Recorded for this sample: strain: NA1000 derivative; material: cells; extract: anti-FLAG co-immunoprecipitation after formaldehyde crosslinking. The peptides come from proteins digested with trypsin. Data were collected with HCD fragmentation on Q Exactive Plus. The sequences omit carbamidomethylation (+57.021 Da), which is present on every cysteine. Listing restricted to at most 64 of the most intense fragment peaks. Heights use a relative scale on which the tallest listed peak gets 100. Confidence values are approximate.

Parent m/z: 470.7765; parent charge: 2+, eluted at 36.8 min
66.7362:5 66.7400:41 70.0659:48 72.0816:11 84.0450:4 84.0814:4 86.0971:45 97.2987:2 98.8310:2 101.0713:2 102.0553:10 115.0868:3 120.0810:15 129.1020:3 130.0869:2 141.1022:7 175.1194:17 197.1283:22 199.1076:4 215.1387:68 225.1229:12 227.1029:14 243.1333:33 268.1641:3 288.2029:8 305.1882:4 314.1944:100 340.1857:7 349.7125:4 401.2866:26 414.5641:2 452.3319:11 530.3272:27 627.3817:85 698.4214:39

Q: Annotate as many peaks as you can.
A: 70.07 is imm P | 84.05 is imm E-H2O | 86.10 is imm L/I | 102.06 is a1 | 175.12 is y1 | 199.11 is int(PE-CO) | 215.14 is a2 | 225.12 is b2-H2O | 227.10 is int(PE) | 243.13 is b2 | 288.20 is y2 | 305.19 is y5-H2O^2 | 314.19 is y5^2 | 340.19 is int(PEI) | 349.71 is y6^2 | 401.29 is y3 | 530.33 is y4 | 627.38 is y5 | 698.42 is y6

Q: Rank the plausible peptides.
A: ELAPEILR (confidence 99%)

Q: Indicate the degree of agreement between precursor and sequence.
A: The calculated m/z equals 470.7767; accordingly, the error equals -0.5 ppm.

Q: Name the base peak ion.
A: That's y5^2 at m/z 314.1944, in other words the last 5 residues (PEILR), charge 2+.